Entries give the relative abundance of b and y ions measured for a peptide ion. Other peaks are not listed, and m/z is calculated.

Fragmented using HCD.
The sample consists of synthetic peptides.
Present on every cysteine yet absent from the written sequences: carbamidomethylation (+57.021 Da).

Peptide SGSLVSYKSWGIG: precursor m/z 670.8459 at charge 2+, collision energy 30
145.061; 90 = b2
189.123; 140 = y2
232.093; 579 = b3
246.145; 50 = y3
345.177; 529 = b4
432.224; 60 = y4
444.245; 270 = b5
519.256; 40 = y5
531.277; 70 = b6
627.330; 20 = y12++
647.351; 180 = y6
694.341; 60 = b7
810.414; 290 = y7
897.446; 999 = y8
909.468; 60 = b9
996.515; 490 = y9
1095.547; 30 = b10
1109.599; 60 = y10
1152.568; 290 = b11

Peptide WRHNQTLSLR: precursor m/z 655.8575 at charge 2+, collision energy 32
175.119; 819 = y1
288.203; 100 = y2
343.188; 430 = b2
361.678; 60 = b5++
375.235; 70 = y3
412.202; 110 = b6++
468.744; 110 = b7++
480.247; 70 = b3
484.767; 559 = y8++
488.319; 70 = y4
512.260; 170 = b8++
562.818; 110 = y9++
568.802; 70 = b9++
589.367; 120 = y5
594.290; 90 = b4
717.425; 160 = y6
722.348; 60 = b5
823.396; 70 = b6
831.468; 420 = y7
936.480; 180 = b7
968.527; 999 = y8
1023.512; 140 = b8
1136.596; 350 = b9

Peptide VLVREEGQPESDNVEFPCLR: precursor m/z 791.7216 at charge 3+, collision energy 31
175.119; 110 = y1
213.160; 60 = b2
273.147; 90 = y4++
288.203; 20 = y2
346.681; 20 = y5++
448.234; 70 = y3
468.329; 40 = b4
545.286; 480 = y4
569.299; 20 = b10++
597.372; 10 = b5
670.328; 10 = b12++
692.355; 400 = y5
726.414; 70 = b6
731.835; 70 = y12++
776.884; 70 = b14++
783.436; 110 = b7
821.397; 619 = y6
911.495; 999 = b8
920.466; 120 = y7
1034.509; 80 = y8
1137.590; 110 = b10
1149.536; 50 = y9
1236.568; 120 = y10
1339.649; 40 = b12
1453.692; 20 = b13

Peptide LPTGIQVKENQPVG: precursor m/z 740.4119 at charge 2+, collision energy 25
175.108; 30 = y2
211.144; 100 = b2
272.160; 999 = y3
312.192; 80 = b3
369.213; 110 = b4
400.219; 40 = y4
482.297; 170 = b5
499.767; 10 = y9++
514.262; 20 = y5
540.806; 20 = b10++
604.835; 110 = b11++
610.356; 110 = b6
635.344; 40 = y12++
643.305; 10 = y6
653.362; 210 = b12++
683.870; 440 = y13++
702.896; 609 = b13++
709.424; 200 = b7
771.400; 140 = y7
837.519; 30 = b8
870.468; 80 = y8
966.562; 30 = b9
998.527; 180 = y9
1080.605; 60 = b10
1111.611; 30 = y10
1168.632; 70 = y11
1208.663; 490 = b11
1269.680; 80 = y12

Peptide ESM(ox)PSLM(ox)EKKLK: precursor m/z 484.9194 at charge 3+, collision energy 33
147.113; 100 = y1
217.082; 20 = b2
260.197; 70 = y2
364.117; 20 = b3
388.292; 40 = y3
396.736; 40 = y6++
453.278; 60 = y7++
496.794; 140 = y8++
516.387; 30 = y4
545.320; 999 = y9++
618.838; 30 = y10++
645.429; 30 = y5
792.465; 40 = y6
905.549; 30 = y7
992.581; 50 = y8
1089.634; 20 = y9

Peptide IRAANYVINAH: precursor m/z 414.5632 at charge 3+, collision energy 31
156.077; 869 = y1
206.637; 10 = b4++
227.114; 450 = y2
227.624; 50 = y4++
263.658; 40 = b5++
270.192; 40 = b2
277.158; 20 = y5++
341.157; 370 = y3
341.230; 30 = b3
345.190; 50 = b6++
412.267; 140 = b4
454.241; 969 = y4
508.288; 10 = b9++
526.310; 999 = b5
553.309; 170 = y5
689.373; 829 = b6
716.373; 20 = y6
788.441; 50 = b7

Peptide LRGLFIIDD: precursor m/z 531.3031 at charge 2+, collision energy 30
134.045; 140 = y1
249.072; 619 = y2
270.192; 20 = b2
294.187; 20 = b5++
350.729; 40 = b6++
362.156; 70 = y3
440.298; 40 = b4
587.366; 340 = b5
700.450; 999 = b6
813.535; 519 = b7
928.561; 80 = b8

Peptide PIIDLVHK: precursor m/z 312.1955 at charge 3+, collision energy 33
142.589; 40 = y2++
147.113; 180 = y1
192.124; 20 = y3++
211.144; 749 = b2
248.666; 30 = y4++
284.172; 999 = y2
324.228; 140 = b3
383.240; 250 = y3
439.255; 579 = b4
496.324; 110 = y4
552.339; 10 = b5
611.351; 270 = y5
724.435; 80 = y6